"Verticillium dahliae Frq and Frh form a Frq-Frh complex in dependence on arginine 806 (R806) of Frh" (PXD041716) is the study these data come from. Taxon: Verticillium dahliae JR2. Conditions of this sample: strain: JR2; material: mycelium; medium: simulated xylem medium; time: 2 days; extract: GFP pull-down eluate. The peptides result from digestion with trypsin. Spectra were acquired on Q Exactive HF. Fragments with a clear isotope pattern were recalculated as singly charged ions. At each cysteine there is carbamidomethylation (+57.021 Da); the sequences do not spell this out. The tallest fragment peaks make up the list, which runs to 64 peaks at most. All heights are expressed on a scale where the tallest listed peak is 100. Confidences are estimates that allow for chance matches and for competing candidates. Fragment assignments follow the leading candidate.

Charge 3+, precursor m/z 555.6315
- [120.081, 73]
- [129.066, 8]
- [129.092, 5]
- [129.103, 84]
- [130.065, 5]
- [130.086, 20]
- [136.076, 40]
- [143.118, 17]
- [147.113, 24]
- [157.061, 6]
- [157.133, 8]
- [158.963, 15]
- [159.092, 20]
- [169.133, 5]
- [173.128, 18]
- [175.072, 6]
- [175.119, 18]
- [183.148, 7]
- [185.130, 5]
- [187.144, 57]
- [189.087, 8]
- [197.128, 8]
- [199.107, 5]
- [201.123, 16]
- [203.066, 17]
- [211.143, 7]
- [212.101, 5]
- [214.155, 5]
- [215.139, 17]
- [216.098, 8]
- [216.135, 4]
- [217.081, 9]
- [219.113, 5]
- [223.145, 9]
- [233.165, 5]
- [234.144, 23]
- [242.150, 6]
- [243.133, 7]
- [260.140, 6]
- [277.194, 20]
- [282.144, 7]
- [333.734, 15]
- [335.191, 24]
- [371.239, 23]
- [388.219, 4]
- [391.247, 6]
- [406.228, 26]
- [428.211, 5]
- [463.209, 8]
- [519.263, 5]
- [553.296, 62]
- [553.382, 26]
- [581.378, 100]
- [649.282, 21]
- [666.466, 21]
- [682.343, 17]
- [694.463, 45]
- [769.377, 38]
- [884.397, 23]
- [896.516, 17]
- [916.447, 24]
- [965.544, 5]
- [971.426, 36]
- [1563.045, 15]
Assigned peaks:
120.081  Imm-F
129.103  y1-H2O
130.086  y1-NH3
147.113  y1
159.092  y3-H2O²⁺
173.128  internal LS-CO
175.072  internal SD-CO
183.148  internal PL-CO
187.144  a2
189.087  internal TS
197.128  b2-H2O
201.123  internal LS
203.066  internal SD
211.143  internal PL
215.139  b2
216.135  y2-H2O
217.081  internal SE
219.113  internal FA
234.144  y2
335.191  y3
371.239  b3
388.219  y4-H2O
391.247  b7²⁺
406.228  y4
553.296  y5
553.382  a5
581.378  b5
666.466  a6
682.343  y6
694.463  b6
769.377  y7
884.397  y8
896.516  b8
965.544  b9-H2O
971.426  y9
Best candidate: TLRPLLSDSEFATSK (0.99)
Modifications: none | Molecular formula: C73H121N19O25 | Calculated mass: 1663.8781 Da | Mass error: -3.3 ppm | Share of listed intensity explained: 75% | Cleavages seen: 12 of 14 | Neutral mass: 1663.873 Da | Residues the ladder does not order: T1-L2, P4-L5